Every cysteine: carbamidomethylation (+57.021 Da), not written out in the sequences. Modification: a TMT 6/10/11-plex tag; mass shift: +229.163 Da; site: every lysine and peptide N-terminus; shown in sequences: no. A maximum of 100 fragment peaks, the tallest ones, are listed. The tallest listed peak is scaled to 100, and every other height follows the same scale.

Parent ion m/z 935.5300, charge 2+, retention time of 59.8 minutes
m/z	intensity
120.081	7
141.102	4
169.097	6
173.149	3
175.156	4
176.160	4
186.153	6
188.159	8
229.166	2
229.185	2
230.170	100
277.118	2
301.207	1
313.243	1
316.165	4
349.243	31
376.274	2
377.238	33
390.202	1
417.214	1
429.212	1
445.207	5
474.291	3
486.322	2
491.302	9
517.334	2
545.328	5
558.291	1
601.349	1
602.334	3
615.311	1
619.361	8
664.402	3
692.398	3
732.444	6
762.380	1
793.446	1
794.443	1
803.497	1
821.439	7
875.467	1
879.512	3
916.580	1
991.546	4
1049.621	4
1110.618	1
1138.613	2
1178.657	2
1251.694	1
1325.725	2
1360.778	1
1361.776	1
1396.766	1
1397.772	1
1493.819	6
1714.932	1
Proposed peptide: FPAFELGFLQKD - 0.99
PTMs: only the fixed ones
Calculated mass: 1869.0442 Da
Error: +0.7 ppm
Matched intensity: 86%
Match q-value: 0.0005
From protein: LanC-like protein 2 (Lancl2, Q9JJK2)
Location: 439-450
Taxon: Mus musculus
Neutral mass: 1869.045 Da
Fragment matches:
120.08	Imm-F
141.10	internal-PA-CO
169.10	internal-PA
230.17	tag ion
277.12	internal-FE
316.17	internal-PAF
349.24	a1
377.24	b1
390.20	internal-FEL
445.21	internal-PAFE
474.29	b2
486.32	internal-QK
491.30	y2
517.33	a3
545.33	b3
558.29	internal-PAFEL
601.35	y3-H2O
602.33	y3-NH3
615.31	internal-PAFELG
619.36	y3
664.40	a4
692.40	b4
732.44	y4
793.45	a5
821.44	b5
879.51	y5
991.55	b7
1049.62	y7
1110.62	a8
1138.61	b8
1178.66	y8
1251.69	b9
1325.73	y9
1396.77	y10
1397.77	y10 13C
1493.82	y11

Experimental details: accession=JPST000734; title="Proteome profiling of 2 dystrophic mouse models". The sample was taken from Mus musculus. Sample details: strain: C57BL/6 background; material: tibialis anterior muscle; health: mixed: healthy and Duchenne muscular dystrophy models; multiplexed genotypes: wild type, mdx, mdx52 (3 mice each); fraction: IEF fraction 57. Digestion enzyme: trypsin. Setup: Q Exactive, HCD.